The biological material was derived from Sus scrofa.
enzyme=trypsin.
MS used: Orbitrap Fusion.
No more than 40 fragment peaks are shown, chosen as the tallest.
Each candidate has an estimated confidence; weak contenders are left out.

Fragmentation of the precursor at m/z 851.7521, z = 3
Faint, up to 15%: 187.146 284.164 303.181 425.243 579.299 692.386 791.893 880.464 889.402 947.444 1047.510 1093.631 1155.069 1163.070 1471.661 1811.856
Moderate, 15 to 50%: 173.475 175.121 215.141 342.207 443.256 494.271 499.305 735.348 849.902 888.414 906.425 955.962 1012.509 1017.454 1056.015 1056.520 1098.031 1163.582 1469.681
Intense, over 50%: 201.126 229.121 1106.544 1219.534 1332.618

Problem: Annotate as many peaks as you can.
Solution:
- y1, 175.121
- y3, 303.181
- y5, 499.305
- y8, 888.414
- y9, 1017.454
- y10, 1219.534
- y11, 1332.618
- y12, 1469.681
- y12++, 735.348
- y13++, 791.893
- y15, 1811.856
- y15++, 906.425
- y16++, 955.962
- y17++, 1012.509
- y18++, 1056.015
- y19++, 1106.544
- y20++, 1163.070
- b2, 229.121
- b3, 342.207
- b4, 443.256
- y16-NH3++, 947.444
- y18-NH3++, 1047.510
- y19-NH3++, 1098.031
- b4-H2O, 425.243
- a2, 201.126
- int(IT-CO), 187.146
- int(IT), 215.141
- y18++ 13C, 1056.520

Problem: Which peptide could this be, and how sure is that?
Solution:
- DIITSIVNDLHIW(ox)ENNC(cm)PVGAR (prob. 0.90)

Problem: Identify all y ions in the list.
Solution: y1, y3, y5, y8, y9, y10, y11, y12, y13, y15, y16, y17, y18, y19 and y20.

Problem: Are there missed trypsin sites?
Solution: Missed sites: 0.

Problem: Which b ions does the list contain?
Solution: b2, b3 and b4.